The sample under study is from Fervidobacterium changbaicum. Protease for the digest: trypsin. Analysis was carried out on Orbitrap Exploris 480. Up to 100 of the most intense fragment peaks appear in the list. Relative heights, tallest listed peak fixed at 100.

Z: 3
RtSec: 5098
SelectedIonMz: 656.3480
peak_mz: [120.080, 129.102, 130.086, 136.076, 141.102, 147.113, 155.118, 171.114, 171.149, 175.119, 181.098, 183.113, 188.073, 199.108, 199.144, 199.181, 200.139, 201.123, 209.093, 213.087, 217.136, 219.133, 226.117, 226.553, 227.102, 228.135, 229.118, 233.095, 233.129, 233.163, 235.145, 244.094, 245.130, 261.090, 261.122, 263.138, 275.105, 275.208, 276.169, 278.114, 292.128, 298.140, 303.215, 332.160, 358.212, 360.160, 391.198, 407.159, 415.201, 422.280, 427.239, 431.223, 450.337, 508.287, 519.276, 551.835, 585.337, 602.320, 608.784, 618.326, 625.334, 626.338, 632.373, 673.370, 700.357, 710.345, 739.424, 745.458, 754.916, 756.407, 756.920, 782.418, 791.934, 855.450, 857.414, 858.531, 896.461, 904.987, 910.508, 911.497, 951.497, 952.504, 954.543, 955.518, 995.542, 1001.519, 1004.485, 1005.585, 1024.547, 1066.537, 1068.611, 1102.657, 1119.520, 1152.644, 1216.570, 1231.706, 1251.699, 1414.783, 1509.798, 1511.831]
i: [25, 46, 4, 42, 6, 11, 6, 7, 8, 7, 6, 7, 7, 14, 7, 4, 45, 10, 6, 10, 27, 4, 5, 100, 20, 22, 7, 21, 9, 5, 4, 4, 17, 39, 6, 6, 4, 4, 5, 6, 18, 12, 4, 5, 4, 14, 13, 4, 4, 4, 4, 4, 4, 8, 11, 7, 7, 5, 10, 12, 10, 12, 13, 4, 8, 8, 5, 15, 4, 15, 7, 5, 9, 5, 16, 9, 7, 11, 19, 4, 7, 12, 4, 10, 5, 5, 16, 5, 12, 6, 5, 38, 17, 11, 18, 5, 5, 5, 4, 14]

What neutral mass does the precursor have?
The calculation (m/z − 1.00728) × 3 returns 1966.022 Da.

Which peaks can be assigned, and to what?
147.11 → y1 +K
303.22 → y2 +R
632.37 → y5 +ITD
745.46 → y6 +L
858.53 → y7 +I
1102.66 → y9 +PF
551.84 → y9++
1231.71 → y10 +E
673.37 → y11++ +N
754.92 → y12++ +Y
261.09 → b2 +ME
360.16 → b3 +V
129.10 → y1-H2O
130.09 → y1-NH3
233.10 → a2
332.16 → a3
358.21 → int. PFI
407.16 → int. YNE
120.08 → F immonium
136.08 → Y immonium

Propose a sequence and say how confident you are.
MEVVYNEPFILITDRK
Confidence: firm